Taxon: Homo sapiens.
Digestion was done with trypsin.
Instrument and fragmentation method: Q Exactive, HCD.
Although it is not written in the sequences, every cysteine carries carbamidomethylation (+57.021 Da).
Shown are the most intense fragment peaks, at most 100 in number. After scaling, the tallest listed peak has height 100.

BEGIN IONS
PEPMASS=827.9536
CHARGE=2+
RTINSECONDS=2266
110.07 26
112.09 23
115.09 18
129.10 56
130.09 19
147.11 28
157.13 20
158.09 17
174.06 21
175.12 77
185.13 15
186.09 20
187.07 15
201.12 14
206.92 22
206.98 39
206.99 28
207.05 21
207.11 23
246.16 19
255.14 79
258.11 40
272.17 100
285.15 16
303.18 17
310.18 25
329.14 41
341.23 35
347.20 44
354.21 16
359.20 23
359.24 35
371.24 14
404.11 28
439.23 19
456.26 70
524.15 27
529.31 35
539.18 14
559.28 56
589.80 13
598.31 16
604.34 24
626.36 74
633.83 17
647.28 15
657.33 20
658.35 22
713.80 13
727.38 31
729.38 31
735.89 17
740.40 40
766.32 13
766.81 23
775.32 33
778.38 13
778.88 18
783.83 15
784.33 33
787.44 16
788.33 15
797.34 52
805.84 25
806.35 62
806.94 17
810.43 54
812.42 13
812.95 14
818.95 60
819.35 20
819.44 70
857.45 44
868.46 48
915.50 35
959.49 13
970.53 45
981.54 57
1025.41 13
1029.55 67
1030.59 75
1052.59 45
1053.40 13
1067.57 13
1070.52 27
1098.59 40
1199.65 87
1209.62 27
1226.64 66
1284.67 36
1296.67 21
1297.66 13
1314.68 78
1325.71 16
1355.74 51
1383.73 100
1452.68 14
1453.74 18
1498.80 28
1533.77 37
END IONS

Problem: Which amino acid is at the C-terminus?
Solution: R, that is, arginine.

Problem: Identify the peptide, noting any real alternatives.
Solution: ALRDFALQNPSAVPR (almost certain, 99%)

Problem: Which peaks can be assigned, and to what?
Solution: 175.12: y_1 +R | 272.17: y_2 +P | 371.24: y_3 +V | 529.31: y_5 +SA | 626.36: y_6 +P | 740.40: y_7 +N | 868.46: y_8 +Q | 981.54: y_9 +L | 1052.59: y_10 +A | 1199.65: y_11 +F | 1314.68: y_12 +D | 735.89: y_13^2 +R | 185.13: b_2 +AL | 341.23: b_3 +R | 456.26: b_4 +D | 787.44: b_7 +FAL | 915.50: b_8 +Q | 1029.55: b_9 +N | 1284.67: b_12 +PSA | 1383.73: b_13 +V | 158.09: y_1-17 | 255.14: y_2-17 | 354.21: y_3-17 | 1296.67: y_12-18 | 1297.66: y_12-17 | 1453.74: y_13-17 | 727.38: y_13-17^2 | 439.23: b_4-17 | 657.33: b_6-17 | 598.31: b_11-18^2 | 633.83: b_12-18^2 | 157.13: a_2 | 1355.74: a_13 | 818.95: precursor-18^2 | 819.44: precursor-17^2 | 112.09: imm R-17